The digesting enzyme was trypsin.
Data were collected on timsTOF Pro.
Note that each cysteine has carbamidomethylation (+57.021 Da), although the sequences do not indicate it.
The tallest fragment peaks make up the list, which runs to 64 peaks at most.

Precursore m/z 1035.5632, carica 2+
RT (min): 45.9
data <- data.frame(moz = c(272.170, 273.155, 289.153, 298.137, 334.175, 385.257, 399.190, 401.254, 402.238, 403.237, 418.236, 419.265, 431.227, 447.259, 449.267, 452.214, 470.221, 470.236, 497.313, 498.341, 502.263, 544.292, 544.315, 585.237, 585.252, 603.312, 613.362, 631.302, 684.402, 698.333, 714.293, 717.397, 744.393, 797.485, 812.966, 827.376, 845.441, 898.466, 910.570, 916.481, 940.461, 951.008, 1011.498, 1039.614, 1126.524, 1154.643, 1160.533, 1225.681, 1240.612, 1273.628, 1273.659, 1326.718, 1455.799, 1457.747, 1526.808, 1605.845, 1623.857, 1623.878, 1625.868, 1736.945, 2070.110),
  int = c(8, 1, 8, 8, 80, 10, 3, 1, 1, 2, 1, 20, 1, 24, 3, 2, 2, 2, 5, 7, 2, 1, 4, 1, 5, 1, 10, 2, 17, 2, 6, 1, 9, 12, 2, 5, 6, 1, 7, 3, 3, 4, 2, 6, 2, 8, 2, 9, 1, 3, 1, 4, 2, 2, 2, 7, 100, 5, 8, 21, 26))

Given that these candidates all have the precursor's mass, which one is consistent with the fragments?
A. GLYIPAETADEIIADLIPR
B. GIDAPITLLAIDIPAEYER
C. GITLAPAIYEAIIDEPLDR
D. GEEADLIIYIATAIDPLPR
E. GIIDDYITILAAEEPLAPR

Candidate A: GLYIPAETADEIIADLIPR.

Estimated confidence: very high
Assigned peaks:
* 272.17 = y2
* 334.18 = b3
* 385.26 = y3
* 399.19 = internal PAET
* 419.27 = a4
* 447.26 = b4
* 470.22 = internal PAETA
* 498.34 = y4
* 544.32 = b5
* 585.25 = internal PAETAD
* 613.36 = y5
* 684.40 = y6
* 744.39 = b7
* 797.49 = y7
* 845.44 = b8
* 898.47 = b9-H2O
* 910.57 = y8
* 916.48 = b9
* 1039.61 = y9
* 1154.64 = y10
* 1160.53 = b11
* 1225.68 = y11
* 1273.63 = b12
* 1326.72 = y12
* 1457.75 = b14
* 1526.81 = y14
* 1605.85 = y15-H2O
* 1623.86 = y15
* 1736.95 = y16
* 2070.11 = precursor